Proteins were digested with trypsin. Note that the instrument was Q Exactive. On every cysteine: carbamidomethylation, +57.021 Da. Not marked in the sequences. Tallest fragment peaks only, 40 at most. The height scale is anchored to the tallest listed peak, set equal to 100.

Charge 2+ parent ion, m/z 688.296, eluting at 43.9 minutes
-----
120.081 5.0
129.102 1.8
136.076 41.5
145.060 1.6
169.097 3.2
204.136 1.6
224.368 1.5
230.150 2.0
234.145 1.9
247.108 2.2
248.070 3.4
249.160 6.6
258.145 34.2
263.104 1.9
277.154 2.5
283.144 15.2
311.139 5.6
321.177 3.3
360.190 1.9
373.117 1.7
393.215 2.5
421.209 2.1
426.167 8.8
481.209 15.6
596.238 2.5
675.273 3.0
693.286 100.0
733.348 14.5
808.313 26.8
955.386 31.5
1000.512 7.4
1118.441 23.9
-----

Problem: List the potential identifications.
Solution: SGIYFDPDCSSK
How sure: 99%

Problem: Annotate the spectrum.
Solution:
y2: 234.145
y3: 321.177
y4: 481.209
y5: 596.238
y6: 693.286
y7: 808.313
y8: 955.386
y9: 1118.441
b2: 145.060
b3: 258.145
b4: 421.209
y1-H2O: 129.102
y6-H2O: 675.273
a3: 230.150
a4: 393.215
int(CS): 248.070
int(IY-CO): 249.160
int(FD): 263.104
int(IY): 277.154
int(YF-CO): 283.144
int(YF): 311.139
int(PDC): 373.117
int(YFD): 426.167
Imm-F: 120.081
Imm-Y: 136.076

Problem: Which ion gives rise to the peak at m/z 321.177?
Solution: What appears at m/z 321.177 is y3, namely the last 3 residues (SSK), charge 1+.

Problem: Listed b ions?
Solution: b2, b3 and b4.

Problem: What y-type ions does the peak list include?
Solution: y2, y3, y4, y5, y6, y7, y8 and y9.